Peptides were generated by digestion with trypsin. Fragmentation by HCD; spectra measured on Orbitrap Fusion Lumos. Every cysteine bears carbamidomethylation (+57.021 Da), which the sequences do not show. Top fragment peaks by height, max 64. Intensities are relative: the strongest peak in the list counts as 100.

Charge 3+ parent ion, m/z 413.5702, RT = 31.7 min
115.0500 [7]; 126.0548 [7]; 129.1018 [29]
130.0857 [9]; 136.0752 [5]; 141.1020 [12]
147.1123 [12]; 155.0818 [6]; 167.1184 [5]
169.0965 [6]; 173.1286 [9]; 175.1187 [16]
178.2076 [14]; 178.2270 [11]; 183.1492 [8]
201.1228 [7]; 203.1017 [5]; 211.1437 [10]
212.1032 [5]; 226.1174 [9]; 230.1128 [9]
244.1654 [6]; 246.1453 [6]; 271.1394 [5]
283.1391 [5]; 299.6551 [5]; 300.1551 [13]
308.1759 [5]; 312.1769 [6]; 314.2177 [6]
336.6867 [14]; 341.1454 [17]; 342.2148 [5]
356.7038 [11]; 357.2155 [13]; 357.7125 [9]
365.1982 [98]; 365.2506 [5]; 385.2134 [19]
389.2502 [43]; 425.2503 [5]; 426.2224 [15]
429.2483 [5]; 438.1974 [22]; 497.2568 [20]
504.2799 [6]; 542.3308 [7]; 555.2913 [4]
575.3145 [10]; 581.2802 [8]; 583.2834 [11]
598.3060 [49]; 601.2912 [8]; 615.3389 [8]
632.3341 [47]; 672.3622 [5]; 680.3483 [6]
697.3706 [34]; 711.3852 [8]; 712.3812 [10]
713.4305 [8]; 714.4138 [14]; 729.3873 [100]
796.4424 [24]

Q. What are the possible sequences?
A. LSK[+114.0429]VVTANHR 99%

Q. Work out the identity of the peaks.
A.
y1+: 175.1187
y2+: 312.1769
y3+: 426.2224
y4+: 497.2568
y5+: 598.3060
y5++: 299.6551
y6+: 697.3706
y7+: 796.4424
b2+: 201.1228
b4+: 542.3308
y5-NH3+: 581.2802
y6-NH3+: 680.3483
b3-H2O+: 425.2503
a2+: 173.1286
int. SK[+114.0429]V: 429.2483

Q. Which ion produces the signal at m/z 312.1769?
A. mz=312.1769; ion=y2+; description=the last 2 residues (HR), charge 1+

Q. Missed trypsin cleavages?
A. Missed sites: 0.

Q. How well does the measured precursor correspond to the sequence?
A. m/z (calc) = 413.5703; error = -0.3 ppm.

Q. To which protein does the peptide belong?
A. GTPase-activating protein and VPS9 domain-containing protein 1 (GAPVD1, Q14C86), residues 1351 to 1360.